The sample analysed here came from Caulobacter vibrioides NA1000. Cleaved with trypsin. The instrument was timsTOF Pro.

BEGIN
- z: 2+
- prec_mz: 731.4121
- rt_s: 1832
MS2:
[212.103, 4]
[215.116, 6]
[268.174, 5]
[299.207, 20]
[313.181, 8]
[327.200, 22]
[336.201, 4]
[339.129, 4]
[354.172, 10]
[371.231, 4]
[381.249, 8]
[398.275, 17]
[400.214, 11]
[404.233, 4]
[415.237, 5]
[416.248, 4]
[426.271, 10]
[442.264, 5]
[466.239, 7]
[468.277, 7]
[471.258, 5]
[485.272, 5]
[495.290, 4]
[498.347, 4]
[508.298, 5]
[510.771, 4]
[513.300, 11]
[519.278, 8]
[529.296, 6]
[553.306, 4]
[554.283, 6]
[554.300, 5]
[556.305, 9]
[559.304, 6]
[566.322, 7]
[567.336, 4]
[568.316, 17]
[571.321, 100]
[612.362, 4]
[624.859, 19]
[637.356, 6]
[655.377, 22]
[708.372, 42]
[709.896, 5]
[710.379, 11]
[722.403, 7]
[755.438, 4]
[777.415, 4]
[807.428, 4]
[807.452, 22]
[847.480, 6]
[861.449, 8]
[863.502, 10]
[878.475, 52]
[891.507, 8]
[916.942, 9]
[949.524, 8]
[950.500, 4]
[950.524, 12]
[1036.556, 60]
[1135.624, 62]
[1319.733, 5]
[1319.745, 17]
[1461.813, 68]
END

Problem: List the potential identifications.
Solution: {"AAAIVSAAVHPALDR": "99%"}

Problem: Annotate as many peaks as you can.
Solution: 299.207 a4 | 327.200 b4 | 371.231 int(AIVS) | 398.275 a5 | 404.233 y7++ | 426.271 b5 | 495.290 b6-H2O | 513.300 b6 | 553.306 y5-H2O | 554.300 y5-NH3 | 559.304 y11-H2O++ | 568.316 y11++ | 571.321 y5 | 624.859 y12++ | 655.377 b8 | 708.372 y6 | 722.403 prec-H2O++ | 807.452 y7 | 891.507 b10 | 949.524 y9 | 1036.556 y10 | 1135.624 y11 | 1319.745 y13 | 1461.813 prec

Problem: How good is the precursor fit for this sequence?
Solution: With a calculated m/z of 731.4123, the error comes to -0.2 ppm.